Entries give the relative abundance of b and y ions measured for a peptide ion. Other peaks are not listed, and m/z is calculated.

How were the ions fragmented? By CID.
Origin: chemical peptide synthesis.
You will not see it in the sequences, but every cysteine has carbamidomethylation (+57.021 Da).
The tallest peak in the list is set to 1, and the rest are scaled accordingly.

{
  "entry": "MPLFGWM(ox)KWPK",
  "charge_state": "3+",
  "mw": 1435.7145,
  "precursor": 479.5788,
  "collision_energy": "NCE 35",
  "mass_to_charge": [147.113, 215.626, 229.101, 244.166, 342.185, 353.191, 430.245, 446.231, 474.742, 489.253, 504.246, 546.274, 548.276, 558.340, 597.285, 604.818, 645.812, 653.344, 705.375, 732.354, 879.389, 891.455, 948.476, 1007.484, 1095.544, 1193.563, 1208.629],
  "abundance": [0.001, 0.001, 0.007, 0.010, 0.011, 0.004, 0.012, 0.003, 0.002, 0.001, 0.001, 0.002, 0.048, 0.005, 0.003, 0.145, 0.007, 1.000, 0.004, 0.004, 0.001, 0.001, 0.002, 0.001, 0.002, 0.001, 0.001],
  "ion": ["y1", "y3(2+)", "b2", "y2", "b3", "y5(2+)", "y3", "y6(2+)", "y7(2+)", "b4", "b8(2+)", "b5", "y8(2+)", "y4", "b9(2+)", "y9(2+)", "b10(2+)", "y10(2+)", "y5", "b6", "b7", "y6", "y7", "b8", "y8", "b9", "y9"]
}

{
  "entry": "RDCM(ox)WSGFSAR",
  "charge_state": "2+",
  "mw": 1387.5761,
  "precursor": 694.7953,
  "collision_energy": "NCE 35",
  "mass_to_charge": [246.156, 269.143, 272.135, 333.188, 383.144, 432.166, 479.216, 480.257, 528.705, 537.278, 559.231, 572.221, 579.201, 607.740, 616.745, 624.310, 765.281, 810.389, 852.313, 909.334, 957.425, 1056.403, 1117.455, 1143.435, 1214.472, 1232.482],
  "abundance": [0.099, 0.043, 0.820, 0.077, 0.084, 0.322, 0.060, 0.218, 0.209, 0.298, 0.170, 0.092, 0.399, 0.407, 0.328, 0.341, 0.171, 0.421, 0.326, 0.234, 0.205, 0.444, 0.780, 0.330, 1.000, 0.418],
  "ion": ["y2", "y5(2+)", "b2", "y3", "b5(2+)", "b3", "y8(2+)", "y4", "b8(2+)", "y5", "y9(2+)", "b9(2+)", "b4", "b10(2+)", "y10(2+)", "y6", "b5", "y7", "b6", "b7", "y8", "b8", "y9", "b9", "b10", "y10"]
}

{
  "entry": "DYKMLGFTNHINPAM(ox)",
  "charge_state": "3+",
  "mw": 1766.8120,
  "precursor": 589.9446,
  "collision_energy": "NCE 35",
  "mass_to_charge": [166.053, 204.100, 237.090, 279.098, 326.162, 334.143, 349.668, 406.690, 407.193, 428.207, 448.186, 457.213, 530.748, 538.233, 559.258, 561.270, 604.282, 615.800, 651.317, 660.824, 681.321, 698.329, 708.339, 717.845, 745.368, 766.372, 812.372, 855.407, 913.420, 956.455, 1060.488, 1070.498, 1117.510, 1207.556, 1230.594, 1320.641, 1434.683],
  "abundance": [0.029, 0.001, 0.039, 0.009, 0.003, 0.353, 0.001, 0.002, 0.006, 0.010, 0.025, 0.011, 0.027, 0.005, 0.015, 0.029, 0.018, 0.007, 0.014, 0.059, 0.013, 0.011, 0.029, 1.000, 0.048, 0.069, 0.010, 0.012, 0.005, 0.003, 0.003, 0.001, 0.001, 0.001, 0.001, 0.003, 0.001],
  "ion": ["y1", "b3(2+)", "y2", "b2", "b5(2+)", "y3", "y6(2+)", "y7(2+)", "b3", "b7(2+)", "y4", "y8(2+)", "y9(2+)", "b4", "y10(2+)", "y5", "b10(2+)", "y11(2+)", "b5", "b11(2+)", "y12(2+)", "y6", "b6", "b12(2+)", "y13(2+)", "b13(2+)", "y7", "b7", "y8", "b8", "y9", "b9", "y10", "b10", "y11", "b11", "b12"]
}

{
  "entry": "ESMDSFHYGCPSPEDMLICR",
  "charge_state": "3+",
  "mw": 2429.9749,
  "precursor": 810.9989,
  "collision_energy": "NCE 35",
  "mass_to_charge": [281.163, 335.150, 346.683, 404.196, 448.234, 463.149, 499.190, 517.244, 527.700, 550.181, 560.760, 561.318, 607.716, 609.286, 656.242, 689.302, 692.358, 697.250, 699.758, 717.812, 748.284, 799.344, 807.385, 834.309, 867.873, 870.319, 935.839, 936.428, 941.408, 984.924, 992.382, 997.372, 1033.480, 1042.437, 1048.924, 1054.393, 1107.957, 1120.513, 1128.939, 1151.473, 1214.424, 1217.565, 1311.477, 1377.596, 1398.509, 1434.617],
  "abundance": [0.002, 0.079, 0.007, 0.021, 0.194, 0.018, 0.013, 0.526, 0.013, 0.030, 0.019, 0.140, 0.068, 0.887, 0.017, 0.116, 0.206, 0.051, 0.307, 0.047, 0.028, 0.676, 0.004, 0.041, 0.052, 0.065, 0.044, 0.130, 0.133, 0.084, 0.148, 0.038, 1.000, 0.167, 0.097, 0.064, 0.099, 0.072, 0.036, 0.019, 0.212, 0.188, 0.004, 0.006, 0.091, 0.002],
  "ion": ["y4(2+)", "y2", "y5(2+)", "y6(2+)", "y3", "b4", "b8(2+)", "y8(2+)", "b9(2+)", "b5", "y9(2+)", "y4", "b10(2+)", "y10(2+)", "b11(2+)", "y11(2+)", "y5", "b6", "b12(2+)", "y12(2+)", "b13(2+)", "y13(2+)", "y6", "b7", "y14(2+)", "b15(2+)", "b16(2+)", "y7", "y15(2+)", "y16(2+)", "b17(2+)", "b8", "y8", "y17(2+)", "b18(2+)", "b9", "y18(2+)", "y9", "b19(2+)", "y19(2+)", "b10", "y10", "b11", "y11", "b12", "y12"]
}

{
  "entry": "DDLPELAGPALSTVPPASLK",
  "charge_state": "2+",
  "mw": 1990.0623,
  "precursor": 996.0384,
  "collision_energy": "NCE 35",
  "mass_to_charge": [344.145, 347.229, 418.266, 441.198, 515.319, 542.324, 570.241, 590.850, 612.372, 619.361, 654.880, 683.325, 711.422, 711.440, 754.362, 811.383, 812.488, 824.469, 881.011, 899.520, 908.436, 979.473, 1012.604, 1083.641, 1092.557, 1179.589, 1180.694, 1237.715, 1280.637, 1308.752, 1379.705, 1421.836, 1476.758, 1550.879, 1573.811, 1644.848, 1647.932, 1731.880, 1844.964],
  "abundance": [0.002, 0.025, 0.005, 0.006, 0.035, 0.005, 0.017, 0.002, 1.000, 0.002, 0.007, 0.051, 0.059, 0.059, 0.172, 0.091, 0.076, 0.427, 0.018, 0.193, 0.006, 0.026, 0.046, 0.005, 0.121, 0.037, 0.292, 0.603, 0.022, 0.197, 0.586, 0.035, 0.014, 0.012, 0.001, 0.025, 0.005, 0.007, 0.012],
  "ion": ["b3", "y3", "y4", "b4", "y5", "y11(2+)", "b5", "y12(2+)", "y6", "y13(2+)", "y14(2+)", "b6", "y15(2+)", "y7", "b7", "b8", "y8", "y17(2+)", "y18(2+)", "y9", "b9", "b10", "y10", "y11", "b11", "b12", "y12", "y13", "b13", "y14", "b14", "y15", "b15", "y16", "b16", "b17", "y17", "b18", "b19"]
}

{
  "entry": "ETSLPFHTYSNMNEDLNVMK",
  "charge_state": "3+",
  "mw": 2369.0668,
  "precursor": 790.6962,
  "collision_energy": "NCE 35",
  "mass_to_charge": [231.098, 246.136, 278.153, 318.130, 360.191, 377.222, 424.713, 431.214, 457.224, 481.734, 491.265, 528.266, 538.756, 547.254, 582.272, 604.276, 604.349, 639.293, 647.792, 675.335, 704.814, 719.376, 729.324, 761.835, 779.847, 812.394, 826.357, 848.377, 848.418, 883.870, 913.441, 921.911, 940.412, 962.461, 970.438, 997.433, 1026.979, 1046.968, 1070.495, 1076.505, 1093.502, 1112.488, 1121.019, 1163.537, 1207.545, 1277.580, 1294.577, 1408.620, 1457.640, 1522.663, 1558.688, 1651.706, 1766.733],
  "abundance": [0.003, 0.005, 0.052, 0.012, 0.004, 0.036, 0.005, 0.024, 0.004, 0.037, 0.094, 0.006, 0.043, 0.063, 0.012, 0.144, 0.144, 0.065, 0.066, 0.008, 0.086, 0.223, 0.024, 0.042, 0.159, 0.015, 0.026, 0.254, 0.254, 0.030, 0.018, 0.011, 0.033, 0.765, 1.000, 0.037, 0.043, 0.103, 0.311, 0.048, 0.083, 0.066, 0.006, 0.021, 0.028, 0.037, 0.033, 0.011, 0.001, 0.001, 0.001, 0.001, 0.001],
  "ion": ["b2", "y4(2+)", "y2", "b3", "y6(2+)", "y3", "y7(2+)", "b4", "b8(2+)", "y8(2+)", "y4", "b5", "b9(2+)", "y9(2+)", "b10(2+)", "y10(2+)", "y5", "b11(2+)", "y11(2+)", "b6", "b12(2+)", "y6", "y12(2+)", "b13(2+)", "y13(2+)", "b7", "b14(2+)", "y14(2+)", "y7", "b15(2+)", "b8", "y15(2+)", "b16(2+)", "y8", "y16(2+)", "b17(2+)", "y17(2+)", "b18(2+)", "y18(2+)", "b9", "y9", "b19(2+)", "y19(2+)", "b10", "y10", "b11", "y11", "b12", "y12", "b13", "y13", "b14", "b15"]
}

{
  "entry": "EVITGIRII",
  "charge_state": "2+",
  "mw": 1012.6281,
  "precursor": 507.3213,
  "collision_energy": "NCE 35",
  "mass_to_charge": [229.118, 245.186, 286.200, 336.724, 342.202, 385.232, 393.266, 401.287, 441.774, 443.250, 500.271, 514.371, 571.393, 613.356, 672.440, 769.457, 785.524, 882.541, 884.593],
  "abundance": [0.161, 0.148, 0.002, 0.052, 0.137, 0.047, 0.186, 1.000, 0.221, 0.131, 0.028, 0.123, 0.540, 0.089, 0.606, 0.094, 0.323, 0.066, 0.009],
  "ion": ["b2", "y2", "y5(2+)", "y6(2+)", "b3", "b7(2+)", "y7(2+)", "y3", "b8(2+)", "b4", "b5", "y4", "y5", "b6", "y6", "b7", "y7", "b8", "y8"]
}

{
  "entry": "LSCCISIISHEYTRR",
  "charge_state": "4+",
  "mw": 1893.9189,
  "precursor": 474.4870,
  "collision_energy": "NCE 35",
  "mass_to_charge": [166.114, 175.119, 199.115, 201.123, 242.129, 298.169, 316.826, 331.220, 354.521, 361.154, 362.690, 392.216, 421.226, 431.220, 432.268, 474.736, 512.265, 521.185, 531.278, 574.276, 586.284, 594.619, 595.331, 631.336, 634.269, 650.805, 687.878, 721.301, 724.374, 732.336, 767.893, 834.385, 891.425, 947.469, 948.465],
  "abundance": [0.003, 0.111, 0.032, 0.212, 0.006, 0.108, 0.044, 0.015, 0.243, 0.209, 0.057, 0.126, 0.226, 0.212, 0.046, 0.004, 0.241, 0.164, 0.928, 0.067, 0.022, 0.958, 0.544, 1.000, 0.184, 0.040, 0.338, 0.105, 0.021, 0.010, 0.231, 0.073, 0.001, 0.003, 0.004],
  "ion": ["y2(2+)", "y1", "y4(3+)", "b2", "y5(3+)", "y4(2+)", "y7(3+)", "y2", "y8(3+)", "b3", "y5(2+)", "y9(3+)", "y10(3+)", "y6(2+)", "y3", "y7(2+)", "y12(3+)", "b4", "y8(2+)", "b14(3+)", "b10(2+)", "y14(3+)", "y4", "y10(2+)", "b5", "b11(2+)", "y11(2+)", "b6", "y5", "b12(2+)", "y12(2+)", "b7", "y14(2+)", "b8", "y7"]
}